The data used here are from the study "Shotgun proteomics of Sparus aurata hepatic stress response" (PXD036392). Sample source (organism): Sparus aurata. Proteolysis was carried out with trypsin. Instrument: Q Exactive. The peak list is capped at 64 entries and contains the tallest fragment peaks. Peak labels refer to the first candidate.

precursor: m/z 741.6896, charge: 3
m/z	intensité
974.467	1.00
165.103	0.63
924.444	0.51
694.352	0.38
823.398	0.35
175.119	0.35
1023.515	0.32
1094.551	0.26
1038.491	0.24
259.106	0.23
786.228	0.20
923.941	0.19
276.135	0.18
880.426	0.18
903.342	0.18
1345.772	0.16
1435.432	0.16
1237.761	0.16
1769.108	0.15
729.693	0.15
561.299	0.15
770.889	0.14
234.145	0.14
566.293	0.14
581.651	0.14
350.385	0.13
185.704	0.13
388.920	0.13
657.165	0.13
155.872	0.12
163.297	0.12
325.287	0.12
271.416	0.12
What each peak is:
y1 +R: 175.119
y4 +YVE: 566.293
y5 +Q: 694.352
y6 +E: 823.398
y8 +SL: 1023.515
y9 +A: 1094.551
y15++: 880.426
y16++ +S: 923.941
y17++ +T: 974.467
y18++ +Q: 1038.491
b2 +FQ: 276.135
b8: 903.342
y13-H2O++: 770.889
b2-NH3: 259.106
Candidate: FQTSNSDTILASLEQYVER, carrying a sodium ion in place of a proton (+21.982 Da) at an undetermined site
Match confidence: good, 90%
Other contenders: none
Measured neutral mass: 2222.047 Da